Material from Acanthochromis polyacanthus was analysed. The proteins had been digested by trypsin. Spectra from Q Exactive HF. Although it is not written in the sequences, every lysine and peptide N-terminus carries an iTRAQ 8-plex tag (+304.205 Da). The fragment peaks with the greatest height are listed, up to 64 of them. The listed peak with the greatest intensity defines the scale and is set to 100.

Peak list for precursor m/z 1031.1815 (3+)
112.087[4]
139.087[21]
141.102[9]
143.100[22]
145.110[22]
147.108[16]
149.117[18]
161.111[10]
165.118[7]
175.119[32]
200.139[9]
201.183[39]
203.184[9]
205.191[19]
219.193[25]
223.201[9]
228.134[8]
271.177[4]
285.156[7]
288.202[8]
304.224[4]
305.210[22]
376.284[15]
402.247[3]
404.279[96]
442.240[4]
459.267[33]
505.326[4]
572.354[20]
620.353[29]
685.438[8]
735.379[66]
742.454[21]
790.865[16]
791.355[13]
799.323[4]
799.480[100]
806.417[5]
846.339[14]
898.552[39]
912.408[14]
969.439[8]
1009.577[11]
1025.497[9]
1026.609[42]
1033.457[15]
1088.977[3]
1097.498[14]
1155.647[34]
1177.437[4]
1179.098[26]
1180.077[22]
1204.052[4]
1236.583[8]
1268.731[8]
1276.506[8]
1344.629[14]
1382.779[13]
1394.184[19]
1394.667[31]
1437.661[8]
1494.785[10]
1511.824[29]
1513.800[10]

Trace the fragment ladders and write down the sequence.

Taking the precursor at m/z 1031.1815 with its charge of 3+, we get a neutral mass of 3090.523 Da.

Starting from water plus a proton (19.018), the y series reads from the C-terminus:
y1 175.119: +156.101 = R
y2 288.202: +113.083 = L/I
y3 402.247: +114.045 = N
y4 459.267: +57.020 = G
y5 572.354: +113.087 = L/I
y6 685.438: +113.084 = L/I
y7 742.454: +57.016 = G
y8 799.480: +57.026 = G
y9 898.552: +99.072 = V
y10 1026.609: +128.057 = Q
y11 1155.647: +129.038 = E
y12 1268.731: +113.084 = L/I
y13 1382.779: +114.048 = N
y14 1511.824: +129.045 = E
MH+ - last y ion: 1579.71 = residues not identified by this step

b series, read from the N-terminus, starting from a proton (1.007):
b1 404.279: +403.272 = V with the terminal +304.21
b2 505.326: +101.047 = T
b3 620.353: +115.027 = D
b4 735.379: +115.026 = D
b5 806.417: +71.038 = A

Given the precursor mass, the b ion at 806.417 and the y ion at 1511.824 break bonds that are 774.30 apart: residues not identified by this step

What the steps support is VTDDA[gap 774.30]ENLEQVGGLLGNLR; they leave the rest open. Any L could be I.

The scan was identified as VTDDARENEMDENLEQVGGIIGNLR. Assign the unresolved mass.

- RENEMD: calculated 774.297, observed 774.30
Total: 3090.519 Da calculated, 3090.523 Da from the precursor.

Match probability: 99%
Interpreted peaks:
175.119,y1
288.202,y2
402.247,y3
459.267,y4
572.354,y5
685.438,y6
742.454,y7
799.480,y8
898.552,y9
1026.609,y10
1155.647,y11
1268.731,y12
1382.779,y13
1511.824,y14
1179.098,y21^2
1236.583,y22^2
1344.629,y24^2
404.279,b1
505.326,b2
620.353,b3
735.379,b4
806.417,b5
790.865,b11^2
912.408,b13^2
1033.457,b15^2
1097.498,b16^2
1204.052,b19^2
271.177,y2-17
442.240,y4-17
1009.577,y10-17
1494.785,y14-17
1088.977,b16-17^2
376.284,a1
1025.497,precursor-17^3
200.139,internal-NL-28
228.134,internal-NL
285.156,internal-QVG
112.087,R-17 immonium